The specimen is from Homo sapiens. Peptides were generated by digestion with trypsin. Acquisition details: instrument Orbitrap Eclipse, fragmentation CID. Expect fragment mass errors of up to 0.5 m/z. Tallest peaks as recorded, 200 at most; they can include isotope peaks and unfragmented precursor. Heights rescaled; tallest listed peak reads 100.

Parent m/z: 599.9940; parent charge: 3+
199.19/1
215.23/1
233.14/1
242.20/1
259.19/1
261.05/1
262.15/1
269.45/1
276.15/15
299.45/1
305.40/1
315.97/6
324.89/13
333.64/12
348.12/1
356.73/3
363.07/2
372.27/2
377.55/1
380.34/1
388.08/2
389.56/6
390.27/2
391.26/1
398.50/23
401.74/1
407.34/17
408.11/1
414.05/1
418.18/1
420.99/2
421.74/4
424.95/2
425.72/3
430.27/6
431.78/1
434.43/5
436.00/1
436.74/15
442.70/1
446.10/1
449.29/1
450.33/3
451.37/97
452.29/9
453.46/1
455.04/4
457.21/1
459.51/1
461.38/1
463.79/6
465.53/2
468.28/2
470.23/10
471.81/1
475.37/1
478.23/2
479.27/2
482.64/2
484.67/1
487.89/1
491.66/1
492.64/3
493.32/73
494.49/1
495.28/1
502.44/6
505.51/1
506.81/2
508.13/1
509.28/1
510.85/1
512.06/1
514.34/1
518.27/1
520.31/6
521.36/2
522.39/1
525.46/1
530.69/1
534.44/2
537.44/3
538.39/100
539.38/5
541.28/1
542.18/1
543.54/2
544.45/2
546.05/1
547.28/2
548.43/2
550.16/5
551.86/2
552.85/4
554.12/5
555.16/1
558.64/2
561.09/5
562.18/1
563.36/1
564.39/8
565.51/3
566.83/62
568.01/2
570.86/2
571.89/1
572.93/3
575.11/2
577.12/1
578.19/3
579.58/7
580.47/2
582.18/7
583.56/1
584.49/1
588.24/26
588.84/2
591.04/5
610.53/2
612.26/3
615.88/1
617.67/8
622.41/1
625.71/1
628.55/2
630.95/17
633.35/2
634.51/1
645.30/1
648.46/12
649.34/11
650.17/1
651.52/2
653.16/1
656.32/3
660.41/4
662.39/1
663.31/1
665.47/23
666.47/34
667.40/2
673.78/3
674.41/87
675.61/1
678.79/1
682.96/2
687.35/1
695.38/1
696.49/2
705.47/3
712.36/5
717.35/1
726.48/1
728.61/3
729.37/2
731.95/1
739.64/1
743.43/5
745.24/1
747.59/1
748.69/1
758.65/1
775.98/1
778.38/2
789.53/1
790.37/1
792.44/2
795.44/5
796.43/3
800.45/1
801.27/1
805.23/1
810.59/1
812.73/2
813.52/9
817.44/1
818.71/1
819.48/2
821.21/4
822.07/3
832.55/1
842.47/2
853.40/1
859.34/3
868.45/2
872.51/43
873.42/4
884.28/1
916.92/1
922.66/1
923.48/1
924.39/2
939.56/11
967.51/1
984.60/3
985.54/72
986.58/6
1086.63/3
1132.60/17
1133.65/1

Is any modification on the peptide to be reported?
Yes, this peptide carries a TMTpro tag on the N-terminus and a TMTpro tag on K10.

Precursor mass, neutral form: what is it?
First m/z − 1.00728, then × 3: 1796.960 Da.

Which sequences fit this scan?
[TMTpro]-YGSMEIFQSK[TMTpro] (0.99)

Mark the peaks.
y1 = 451.37 | y2 = 538.39 | y3 = 666.47 | y3++ = 333.64 | y4 = 813.52 | y4++ = 407.34 | y5++ = 463.79 | b4 = 743.43 | b5 = 872.51 | b5++ = 436.74 | b6 = 985.54 | b6++ = 493.32 | b7 = 1132.60 | b7++ = 566.83 | b8++ = 630.95 | b9++ = 674.41 | y3-H2O = 648.46 | b9-H2O++ = 665.47 | y1 isotope = 452.29 | y2 isotope = 539.38 | y3 isotope = 667.40 | b5 isotope = 873.42 | b6 isotope = 986.58 | b7 isotope = 1133.65